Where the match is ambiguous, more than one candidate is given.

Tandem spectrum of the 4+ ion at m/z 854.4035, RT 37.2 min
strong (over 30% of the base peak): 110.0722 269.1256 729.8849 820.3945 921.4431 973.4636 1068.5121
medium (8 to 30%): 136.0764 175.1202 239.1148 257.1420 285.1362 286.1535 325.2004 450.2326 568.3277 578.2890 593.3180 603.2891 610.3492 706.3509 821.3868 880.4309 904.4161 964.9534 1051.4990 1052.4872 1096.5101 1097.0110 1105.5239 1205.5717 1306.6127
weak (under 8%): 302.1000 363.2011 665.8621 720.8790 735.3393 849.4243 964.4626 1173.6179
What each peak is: immonium H at 110.0722 | immonium Y at 136.0764 | y1 at 175.1202 | int TH at 239.1148 | int HF-CO at 257.1420 | b2-NH3 at 269.1256 | int HF at 285.1362 | b2 at 286.1535 | int DGE at 302.1000 | int RPA at 325.2004 | y3 at 363.2011 | y4 at 450.2326 | y5 at 578.2890 | b5-NH3 at 593.3180 | y10^2+ at 603.2891 | b5 at 610.3492 | y6 at 706.3509 | b13-H2O^2+ at 720.8790 | b13^2+ at 729.8849 | y12^2+ at 735.3393 | y7 at 820.3945 | b16^2+ at 880.4309 | y8-NH3 at 904.4161 | y8 at 921.4431 | b18-H2O^2+ at 964.4626 | b18-NH3^2+ at 964.9534 | b18^2+ at 973.4636 | y9 at 1068.5121 | b20-H2O^2+ at 1096.5101 | b20-NH3^2+ at 1097.0110 | b20^2+ at 1105.5239 | y10 at 1205.5717 | y11 at 1306.6127
Call: ERPARPPPPIMTDGEDADYTHFTNQQSSTR
Est. probability: 0.99
Modified residues: none | Theoretical neutral mass: 3413.5695 Da | Protein match: Coiled-coil domain-containing protein 50 (CCDC50, Q8IVM0) | Residues: 261-290 | Taxon: Homo sapiens | Stretches of unproven order: E1-R2, P3-R5, P6-D13, G14-D16, A17-D18, S28-T29

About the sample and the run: In terms of species, the sample is from Homo sapiens. The experiment used HCD for fragmentation.